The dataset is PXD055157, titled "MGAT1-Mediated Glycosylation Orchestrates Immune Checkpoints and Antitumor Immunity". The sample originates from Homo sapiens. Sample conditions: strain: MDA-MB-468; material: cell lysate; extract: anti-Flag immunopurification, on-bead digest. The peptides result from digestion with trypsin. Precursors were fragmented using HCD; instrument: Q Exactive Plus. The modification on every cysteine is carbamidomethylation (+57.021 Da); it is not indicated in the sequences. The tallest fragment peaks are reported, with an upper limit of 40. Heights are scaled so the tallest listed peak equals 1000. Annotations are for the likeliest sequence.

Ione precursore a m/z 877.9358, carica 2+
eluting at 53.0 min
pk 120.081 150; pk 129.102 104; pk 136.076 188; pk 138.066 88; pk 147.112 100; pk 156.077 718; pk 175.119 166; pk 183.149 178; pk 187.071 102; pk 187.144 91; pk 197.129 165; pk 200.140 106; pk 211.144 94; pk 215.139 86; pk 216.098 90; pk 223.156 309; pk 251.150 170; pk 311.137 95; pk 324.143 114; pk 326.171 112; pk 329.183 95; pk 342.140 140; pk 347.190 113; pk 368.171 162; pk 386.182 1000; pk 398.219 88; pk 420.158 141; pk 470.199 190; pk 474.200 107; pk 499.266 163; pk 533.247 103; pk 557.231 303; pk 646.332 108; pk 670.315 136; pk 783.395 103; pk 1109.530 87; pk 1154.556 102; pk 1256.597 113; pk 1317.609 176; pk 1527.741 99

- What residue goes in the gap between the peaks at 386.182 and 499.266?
  The gap is 113.084, which matches leucine or isoleucine (L/I), residue mass 113.084.

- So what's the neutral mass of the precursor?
  Neutral mass = 2 × (m/z − 1.00728) = 1753.857 Da.

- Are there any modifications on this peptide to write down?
  No modification to report.

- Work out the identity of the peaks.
  156.077 y1 | 342.140 y3 | 470.199 y5 | 557.231 y6 | 670.315 y7 | 783.395 y8 | 1109.530 y10 | 1256.597 y11 | 386.182 b3 | 499.266 b4 | 646.332 b5 | 138.066 y1-H2O | 368.171 b3-H2O | 187.071 internal GE | 216.098 internal SGA | 223.156 internal HI-CO | 251.150 internal HI | 311.137 internal FY | 329.183 internal LSGA | 398.219 internal FHI | 474.200 internal FYY | 120.081 F immonium | 136.076 Y immonium

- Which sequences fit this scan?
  {"TFHIFYYLLSGAGEH": "near certain"}

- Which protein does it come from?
  Myosin-9 (MYH9, P35579), residues 273 to 287.

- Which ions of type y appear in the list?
  y1, y3, y5, y6, y7, y8, y10 and y11.

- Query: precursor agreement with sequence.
  The expected m/z is 877.9305, making the error +6.1 ppm.

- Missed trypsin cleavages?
  There are none.